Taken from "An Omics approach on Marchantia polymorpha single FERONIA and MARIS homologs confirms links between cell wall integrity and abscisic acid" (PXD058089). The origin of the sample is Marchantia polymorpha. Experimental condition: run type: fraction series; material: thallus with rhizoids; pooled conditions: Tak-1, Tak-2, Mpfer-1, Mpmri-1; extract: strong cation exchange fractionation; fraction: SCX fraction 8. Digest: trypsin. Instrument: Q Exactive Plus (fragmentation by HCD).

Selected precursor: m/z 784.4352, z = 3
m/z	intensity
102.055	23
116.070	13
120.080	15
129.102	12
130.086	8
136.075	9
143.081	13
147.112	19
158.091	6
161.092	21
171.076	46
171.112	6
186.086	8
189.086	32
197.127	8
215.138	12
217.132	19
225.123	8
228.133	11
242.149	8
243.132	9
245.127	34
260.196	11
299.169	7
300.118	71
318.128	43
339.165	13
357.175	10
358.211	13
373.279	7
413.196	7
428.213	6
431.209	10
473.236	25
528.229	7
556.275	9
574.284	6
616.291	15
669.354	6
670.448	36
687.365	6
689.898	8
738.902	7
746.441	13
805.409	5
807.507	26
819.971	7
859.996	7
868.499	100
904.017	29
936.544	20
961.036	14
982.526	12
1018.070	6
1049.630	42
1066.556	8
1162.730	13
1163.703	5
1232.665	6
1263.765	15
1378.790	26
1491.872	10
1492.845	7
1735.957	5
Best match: STELNAPFIDTILEHPSLLIK
Assignment confidence: 99%
Chemical formula: C108H175N25O33
Precursor mass error: +2.3 ppm
Cleavages seen: 16 of 20
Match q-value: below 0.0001
Neutral mass: 2350.284 Da
Annotated peaks: imm. E = 102.055, imm. F = 120.080, y1-18 = 129.102, y1-17 = 130.086, y1 = 147.112, NA-28 internal = 158.091, a2 = 161.092, b2-18 = 171.076, NA internal = 186.086, b2 = 189.086, TI-18 internal = 197.127, TI internal = 215.138, PF-28 internal = 217.132, EL-18 internal = 225.123, LN internal = 228.133, EL internal = 243.132, PF internal = 245.127, y2 = 260.196, LNA internal = 299.169, b3-18 = 300.118, b3 = 318.128, ELN-18 internal = 339.165, ELN internal = 357.175, PFI internal = 358.211, y3 = 373.279, ELNA internal = 428.213, b4 = 431.209, PFID internal = 473.236, b5-17 = 528.229, PFIDT internal = 574.284, b6 = 616.291, y6 = 670.448, PFIDTI internal = 687.365, y12^2 = 689.898, y13^2 = 746.441, y7 = 807.507, y14^2 = 819.971, y15^2 = 868.499, y16^2 = 904.017, y8 = 936.544, y17^2 = 961.036, y9 = 1049.630, y11 = 1263.765, y12 = 1378.790, y13 = 1491.872